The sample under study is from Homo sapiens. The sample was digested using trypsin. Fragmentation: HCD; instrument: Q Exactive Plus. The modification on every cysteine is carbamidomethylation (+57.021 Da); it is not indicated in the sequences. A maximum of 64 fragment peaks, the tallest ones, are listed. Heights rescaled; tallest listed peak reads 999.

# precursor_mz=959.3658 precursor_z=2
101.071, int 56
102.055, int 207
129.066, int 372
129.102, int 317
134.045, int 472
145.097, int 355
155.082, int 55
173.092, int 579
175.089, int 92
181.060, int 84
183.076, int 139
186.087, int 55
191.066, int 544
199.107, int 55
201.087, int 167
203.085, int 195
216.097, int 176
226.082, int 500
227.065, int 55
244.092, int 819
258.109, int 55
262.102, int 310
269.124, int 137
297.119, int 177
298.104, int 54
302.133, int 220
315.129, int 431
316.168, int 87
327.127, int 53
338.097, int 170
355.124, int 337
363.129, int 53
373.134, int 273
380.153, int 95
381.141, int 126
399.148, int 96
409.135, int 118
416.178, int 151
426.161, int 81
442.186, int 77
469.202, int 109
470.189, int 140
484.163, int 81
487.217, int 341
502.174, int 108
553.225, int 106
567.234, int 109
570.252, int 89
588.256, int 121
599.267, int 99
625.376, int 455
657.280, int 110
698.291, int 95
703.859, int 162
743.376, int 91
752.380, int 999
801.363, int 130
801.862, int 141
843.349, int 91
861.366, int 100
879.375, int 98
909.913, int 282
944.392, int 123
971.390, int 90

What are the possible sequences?
TAENATSGET(+79.97)LEENEAGD [fairly high]

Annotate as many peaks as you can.
244.092 is y(3)-H2O, 173.092 is b(2), 191.066 is y(2), 134.045 is y(1), 315.129 is int(AEN), 129.066 is int(AG), 145.097 is a(2), 487.217 is b(5), 262.102 is y(3), 373.134 is y(4)-H2O, 302.133 is b(3), 102.055 is immonium E, 297.119 is int(AEN-H2O), 201.087 is int(AE), 416.178 is b(4), 470.189 is b(5)-NH3, 183.076 is int(AE-H2O), 944.392 is b(10)-H3PO4, 588.256 is b(6), 657.280 is b(7)-H2O, 469.202 is b(5)-H2O, 502.174 is int(EENE), 861.366 is b(9), 399.148 is b(4)-NH3, 843.349 is b(9)-H2O, 570.252 is b(6)-H2O, 101.071 is int(AG-CO), 155.082 is b(2)-H2O, 258.109 is int(EAG), 186.087 is int(NA)

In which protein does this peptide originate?
Proliferation-associated protein 2G4 (PA2G4, Q9UQ80), residues 377 to 394.

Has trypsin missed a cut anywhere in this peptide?
No missed cleavages.